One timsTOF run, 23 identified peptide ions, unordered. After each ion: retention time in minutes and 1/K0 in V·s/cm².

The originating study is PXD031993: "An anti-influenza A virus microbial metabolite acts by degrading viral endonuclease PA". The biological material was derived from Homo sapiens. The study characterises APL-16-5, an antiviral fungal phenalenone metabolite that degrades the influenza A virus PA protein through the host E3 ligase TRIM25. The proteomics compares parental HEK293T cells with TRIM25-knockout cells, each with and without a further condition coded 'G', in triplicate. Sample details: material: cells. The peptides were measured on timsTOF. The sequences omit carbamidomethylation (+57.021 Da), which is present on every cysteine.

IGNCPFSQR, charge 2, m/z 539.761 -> 1/K0 0.868, RT 18.1 min
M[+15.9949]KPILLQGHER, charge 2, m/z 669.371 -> 1/K0 0.969, RT 11.4 min
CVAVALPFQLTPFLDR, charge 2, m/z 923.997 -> 1/K0 1.137, RT 87.7 min
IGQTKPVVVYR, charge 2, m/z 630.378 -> 1/K0 0.975, RT 18.0 min
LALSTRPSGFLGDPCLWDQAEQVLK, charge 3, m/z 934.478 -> 1/K0 1.018, RT 80.6 min
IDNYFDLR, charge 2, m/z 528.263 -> 1/K0 0.886, RT 47.2 min
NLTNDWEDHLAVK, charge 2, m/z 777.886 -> 1/K0 1.062, RT 49.9 min
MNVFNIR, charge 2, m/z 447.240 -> 1/K0 0.812, RT 43.8 min
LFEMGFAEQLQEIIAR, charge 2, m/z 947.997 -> 1/K0 1.174, RT 88.2 min
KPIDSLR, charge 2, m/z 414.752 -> 1/K0 0.802, RT 9.5 min
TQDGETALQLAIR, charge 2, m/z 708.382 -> 1/K0 1.022, RT 47.3 min
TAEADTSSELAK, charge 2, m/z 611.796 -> 1/K0 0.916, RT 10.1 min
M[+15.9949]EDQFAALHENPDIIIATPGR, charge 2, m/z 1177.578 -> 1/K0 1.277, RT 57.2 min
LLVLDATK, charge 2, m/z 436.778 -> 1/K0 0.836, RT 38.4 min
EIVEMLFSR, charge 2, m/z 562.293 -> 1/K0 0.885, RT 63.9 min
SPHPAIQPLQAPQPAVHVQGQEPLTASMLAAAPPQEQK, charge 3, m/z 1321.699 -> 1/K0 1.232, RT 57.3 min
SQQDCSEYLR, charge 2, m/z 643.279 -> 1/K0 0.941, RT 15.1 min
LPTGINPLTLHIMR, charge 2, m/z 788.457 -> 1/K0 1.087, RT 63.8 min
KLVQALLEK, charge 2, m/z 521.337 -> 1/K0 0.894, RT 27.1 min
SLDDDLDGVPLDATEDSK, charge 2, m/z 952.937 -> 1/K0 1.147, RT 52.1 min
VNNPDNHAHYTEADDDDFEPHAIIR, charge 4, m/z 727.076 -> 1/K0 0.980, RT 31.6 min
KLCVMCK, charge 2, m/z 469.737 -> 1/K0 0.825, RT 10.4 min
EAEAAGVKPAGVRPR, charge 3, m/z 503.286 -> 1/K0 0.875, RT 8.1 min